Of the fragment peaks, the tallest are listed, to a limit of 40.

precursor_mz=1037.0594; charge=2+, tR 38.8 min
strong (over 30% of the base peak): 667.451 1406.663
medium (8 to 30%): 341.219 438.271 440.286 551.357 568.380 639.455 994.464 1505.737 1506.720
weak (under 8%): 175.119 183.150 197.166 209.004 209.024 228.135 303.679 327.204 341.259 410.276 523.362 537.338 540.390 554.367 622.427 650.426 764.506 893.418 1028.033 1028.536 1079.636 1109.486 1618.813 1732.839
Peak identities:
175.119 y1 +R
893.418 y8
994.464 y9 +T
1109.486 y10 +D
1406.663 y13 +PSL
1505.737 y14 +V
1618.813 y15 +I
1732.839 y16 +N
341.259 b3 +KVL
568.380 b5 +NI
667.451 b6 +V
764.506 b7 +P
1079.636 b10 +SLD
438.271 b4-NH3
551.357 b5-NH3
650.426 b6-NH3
540.390 a5
639.455 a6
1028.536 precursor-NH3++
228.135 internal-LN
327.204 internal-VLN
341.219 internal-LNI
440.286 internal-VLNI
Best candidate: KVLNIVPSLDTPTC[Carbamidomethyl]ATSTR - confident, 99%
PTMs: carbamidomethylation on C14
Precursor error: +5.1 ppm
Intensity explained: 89%
Cleavages seen: 9 of 18
Measured neutral mass: 2072.104 Da

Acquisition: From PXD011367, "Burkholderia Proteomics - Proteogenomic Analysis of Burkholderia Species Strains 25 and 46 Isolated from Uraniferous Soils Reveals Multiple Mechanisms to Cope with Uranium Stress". The origin of the sample is Burkholderia sp. H5.7(2011). The sample: strain: SRS-46; genome: SAMN08567954; material: cells; treatment: uranyl nitrate; dose: 1000 µM uranium; time: 1 day; medium: 4 M medium with 0.04% yeast extract. The peptides result from digestion with trypsin. Data acquired on Q Exactive.